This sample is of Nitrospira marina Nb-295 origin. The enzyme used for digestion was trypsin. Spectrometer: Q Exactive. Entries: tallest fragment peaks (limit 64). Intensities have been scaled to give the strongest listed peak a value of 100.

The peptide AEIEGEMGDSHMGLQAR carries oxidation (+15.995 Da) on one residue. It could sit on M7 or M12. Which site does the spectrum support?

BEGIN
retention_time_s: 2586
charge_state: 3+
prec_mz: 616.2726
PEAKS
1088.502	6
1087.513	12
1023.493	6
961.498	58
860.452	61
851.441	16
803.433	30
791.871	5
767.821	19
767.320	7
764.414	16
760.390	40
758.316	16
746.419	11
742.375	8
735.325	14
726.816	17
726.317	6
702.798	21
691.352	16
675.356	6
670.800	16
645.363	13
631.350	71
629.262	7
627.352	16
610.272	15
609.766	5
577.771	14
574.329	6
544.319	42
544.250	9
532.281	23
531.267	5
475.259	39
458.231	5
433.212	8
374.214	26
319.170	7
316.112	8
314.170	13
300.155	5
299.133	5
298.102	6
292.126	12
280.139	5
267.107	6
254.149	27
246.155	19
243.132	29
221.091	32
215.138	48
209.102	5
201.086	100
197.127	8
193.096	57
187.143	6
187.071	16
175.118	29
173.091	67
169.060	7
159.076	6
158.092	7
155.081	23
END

The peptide is AEIEGEMGDSHM(+15.99)GLQAR; the site is M12. M12 accounts for y8++ at 458.231, y10++ at 544.250 and y6+ at 691.352, which M7 cannot do.

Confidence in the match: firm, 98%
Marked peaks:
mz,ion
158.092,y1-NH3+
173.091,a2+
175.118,y1+
201.086,b2+
246.155,y2+
298.102,internal EGE-H2O
300.155,internal IEG
314.170,b3+
316.112,internal EGE
374.214,y3+
458.231,y8++
544.250,y10++
544.319,y5+
577.771,y11-CH4SO++
609.766,y11++
610.272,precursor-H2O+++
627.352,y6-CH4SO+
670.800,y13-CH4SO++
691.352,y6+
702.798,y13++
735.325,y14-CH4SO++
758.316,y14-H2O++
764.414,y7-CH4SO+
767.320,y14++
851.441,y8-CH4SO+
1023.493,y10-CH4SO+